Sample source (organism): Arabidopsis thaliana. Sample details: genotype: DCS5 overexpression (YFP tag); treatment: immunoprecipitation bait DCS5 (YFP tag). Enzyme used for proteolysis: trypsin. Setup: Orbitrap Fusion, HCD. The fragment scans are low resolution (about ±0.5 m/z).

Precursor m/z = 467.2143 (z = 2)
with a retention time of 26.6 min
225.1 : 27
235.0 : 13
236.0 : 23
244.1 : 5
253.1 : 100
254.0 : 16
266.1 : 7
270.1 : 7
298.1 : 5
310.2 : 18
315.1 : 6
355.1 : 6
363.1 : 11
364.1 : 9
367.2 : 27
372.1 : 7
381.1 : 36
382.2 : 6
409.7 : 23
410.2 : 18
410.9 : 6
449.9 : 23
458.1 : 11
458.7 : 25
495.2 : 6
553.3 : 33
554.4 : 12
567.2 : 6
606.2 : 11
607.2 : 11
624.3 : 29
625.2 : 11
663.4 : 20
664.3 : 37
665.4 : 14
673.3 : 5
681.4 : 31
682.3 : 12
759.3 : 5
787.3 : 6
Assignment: DHQWGYK
How sure: 99%
Modified residues: none | Elemental formula: C43H56N12O12 | Intensity explained: 73% | Measured neutral mass: 932.414 Da | Residues whose order the peaks leave open: none
Peak labels:
310.2: y(2)
367.2: y(3)
553.3: y(4)
681.4: y(5)
409.7: y(6)(2+)
253.1: b(2)
381.1: b(3)
567.2: b(4)
624.3: b(5)
787.3: b(6)
663.4: y(5)-18
664.3: y(5)-17
235.0: b(2)-18
363.1: b(3)-18
606.2: b(5)-18
225.1: a(2)
759.3: a(6)
458.1: precursor-18(2+)
382.2: b(3) M+1
554.4: y(4) M+1
625.2: b(5) M+1
665.4: y(5)-17 M+1
682.3: y(5) M+1